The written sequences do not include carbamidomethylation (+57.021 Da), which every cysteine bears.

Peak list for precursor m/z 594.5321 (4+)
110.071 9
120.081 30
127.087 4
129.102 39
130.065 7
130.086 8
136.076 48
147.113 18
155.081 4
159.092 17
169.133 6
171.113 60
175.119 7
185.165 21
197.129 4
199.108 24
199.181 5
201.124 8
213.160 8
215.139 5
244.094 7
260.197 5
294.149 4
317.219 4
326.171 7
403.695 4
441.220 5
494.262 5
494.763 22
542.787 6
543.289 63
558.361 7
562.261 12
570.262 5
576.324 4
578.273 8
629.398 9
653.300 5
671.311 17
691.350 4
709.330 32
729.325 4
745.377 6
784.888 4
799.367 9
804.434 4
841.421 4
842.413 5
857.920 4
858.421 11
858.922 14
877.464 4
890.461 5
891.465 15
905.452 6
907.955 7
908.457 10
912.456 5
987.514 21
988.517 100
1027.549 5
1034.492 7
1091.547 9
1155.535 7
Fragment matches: b5 at 709.33 | immonium F at 120.08 | immonium W at 159.09 | y5 at 671.31 | b4 at 562.26 | immonium H at 110.07 | y6 at 799.37 | y10^2 at 578.27 | int GAD at 244.09 | y1 at 175.12 | int PVE at 326.17 | b8 at 1034.49 | y10 at 1155.54 | b7 at 905.45 | y7 at 912.46 | y5-H2O at 653.30 | y3 at 441.22 | y4 at 570.26 | b6^2 at 403.70
ID: ERFEFPVEWGADLQTEHER (secure)
Mods: none
Stretches of unproven order: E1-E4, G10-D12, H17-E18

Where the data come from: The proteins had been digested by trypsin. For these measurements the instrument was Orbitrap Exploris 480 and fragmentation was done by HCD.